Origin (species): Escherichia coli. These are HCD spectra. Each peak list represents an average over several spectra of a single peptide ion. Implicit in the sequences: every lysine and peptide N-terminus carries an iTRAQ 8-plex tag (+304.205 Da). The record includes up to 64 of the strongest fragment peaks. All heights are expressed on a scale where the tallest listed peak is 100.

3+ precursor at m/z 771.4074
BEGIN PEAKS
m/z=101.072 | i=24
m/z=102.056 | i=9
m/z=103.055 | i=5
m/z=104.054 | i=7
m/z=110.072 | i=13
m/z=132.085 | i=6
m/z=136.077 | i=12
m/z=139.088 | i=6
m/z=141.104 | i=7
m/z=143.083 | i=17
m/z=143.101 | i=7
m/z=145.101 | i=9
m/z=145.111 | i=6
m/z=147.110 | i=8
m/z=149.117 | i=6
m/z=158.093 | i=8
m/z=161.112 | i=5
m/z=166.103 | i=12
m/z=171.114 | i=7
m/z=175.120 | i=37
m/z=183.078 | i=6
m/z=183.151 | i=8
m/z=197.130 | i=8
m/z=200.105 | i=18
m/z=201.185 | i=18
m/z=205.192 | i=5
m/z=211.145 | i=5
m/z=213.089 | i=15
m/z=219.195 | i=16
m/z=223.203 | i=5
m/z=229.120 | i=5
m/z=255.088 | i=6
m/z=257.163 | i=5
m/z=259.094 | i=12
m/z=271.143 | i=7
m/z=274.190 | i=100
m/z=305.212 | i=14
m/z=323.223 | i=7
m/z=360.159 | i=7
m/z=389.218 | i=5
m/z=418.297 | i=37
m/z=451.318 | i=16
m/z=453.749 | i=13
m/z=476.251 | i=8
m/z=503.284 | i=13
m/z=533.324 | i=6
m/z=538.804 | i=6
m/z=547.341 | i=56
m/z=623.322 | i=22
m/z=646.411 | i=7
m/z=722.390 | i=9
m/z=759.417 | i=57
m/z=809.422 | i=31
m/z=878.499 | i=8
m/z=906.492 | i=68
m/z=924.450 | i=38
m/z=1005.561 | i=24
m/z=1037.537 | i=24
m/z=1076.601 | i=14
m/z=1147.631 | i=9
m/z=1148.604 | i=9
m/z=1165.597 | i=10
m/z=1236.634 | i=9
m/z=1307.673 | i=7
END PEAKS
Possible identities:
1) IEPDFVAAQLDSVFSDVR | 0.99
Modified residues: only the fixed ones; Elemental formula: C97[13C]7H162N25[15N]O33; Calculated monoisotopic mass: 2311.2003 Da; Matched intensity: 72%; Bonds covered: 16 of 17; Protein's organism: Escherichia coli
Peak assignments:
101.072  Q immonium
102.056  E immonium
143.083  internal AA
158.093  y1-NH3
171.114  internal VA
175.120  y1
200.105  internal AQ
213.089  internal PD
229.120  internal LD
257.163  y2-NH3
271.143  internal AAQ
274.190  y2
305.212  cleaved tag
360.159  internal PDF
389.218  y3
418.297  b1
476.251  y4
547.341  b2
623.322  y5
722.390  y6
759.417  b4
809.422  y7
878.499  a5
906.492  b5
924.450  y8
1005.561  b6
1037.537  y9
1076.601  b7
1147.631  b8
1165.597  y10
1236.634  y11
1307.673  y12